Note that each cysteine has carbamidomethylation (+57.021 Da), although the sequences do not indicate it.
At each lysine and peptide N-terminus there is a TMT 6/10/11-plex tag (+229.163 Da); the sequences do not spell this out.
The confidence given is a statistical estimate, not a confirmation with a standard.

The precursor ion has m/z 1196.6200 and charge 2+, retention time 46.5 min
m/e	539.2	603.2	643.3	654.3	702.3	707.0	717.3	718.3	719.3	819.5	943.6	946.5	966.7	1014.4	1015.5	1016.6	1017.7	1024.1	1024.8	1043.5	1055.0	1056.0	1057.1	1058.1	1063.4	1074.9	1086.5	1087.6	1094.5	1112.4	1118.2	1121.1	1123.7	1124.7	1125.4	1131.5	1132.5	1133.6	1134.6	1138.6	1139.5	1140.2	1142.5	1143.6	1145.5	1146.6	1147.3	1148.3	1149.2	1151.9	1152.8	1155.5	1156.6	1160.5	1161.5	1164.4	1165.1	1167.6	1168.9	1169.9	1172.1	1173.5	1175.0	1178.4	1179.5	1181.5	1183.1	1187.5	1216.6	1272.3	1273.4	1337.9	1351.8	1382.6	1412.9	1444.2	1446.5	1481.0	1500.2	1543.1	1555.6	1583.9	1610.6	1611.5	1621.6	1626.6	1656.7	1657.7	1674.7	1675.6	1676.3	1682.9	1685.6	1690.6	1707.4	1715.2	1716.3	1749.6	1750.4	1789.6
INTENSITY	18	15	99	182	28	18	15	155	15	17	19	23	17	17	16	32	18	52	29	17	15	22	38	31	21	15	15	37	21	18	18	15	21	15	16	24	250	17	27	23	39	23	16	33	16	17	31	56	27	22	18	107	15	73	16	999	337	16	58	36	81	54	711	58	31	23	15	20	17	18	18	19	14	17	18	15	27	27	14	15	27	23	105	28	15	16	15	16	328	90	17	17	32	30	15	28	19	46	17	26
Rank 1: M[+15.9949]LLDPMGGIVM[+15.9949]TNDGNAILR (prob. 0.90)
PTMs: oxidation on M1 and oxidation on M11; Formula: C98[13C]4H175N26[15N]O32S3; Precursor error: +3.8 ppm; Share of listed intensity explained: 17%; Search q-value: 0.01; From protein: T-complex protein 1 subunit gamma (CCT3, P49368); Taxon: Homo sapiens; Observed mass: 2391.225 Da; Stretches of unproven order: M1-D4, P5-M6, G7-I9, V10-D14, G15-R20
Assignments:
y6	643.3
b4	718.3
b4 iso1	719.3
b6	946.5
b9-H2O	1155.5
b9-H2O iso1	1156.6
b9	1173.5
y14	1446.5
y16	1674.7
y16 iso1	1675.6
b14	1749.6

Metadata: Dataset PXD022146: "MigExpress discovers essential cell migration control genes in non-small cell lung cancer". The sample was prepared from Homo sapiens. Sample details: material: cultured cells (cell lysate); medium: RPMI with 10% FBS. Digestion protease: trypsin. Acquisition: CID on Orbitrap Fusion Lumos. Fragment m/z values are accurate only to about 0.5.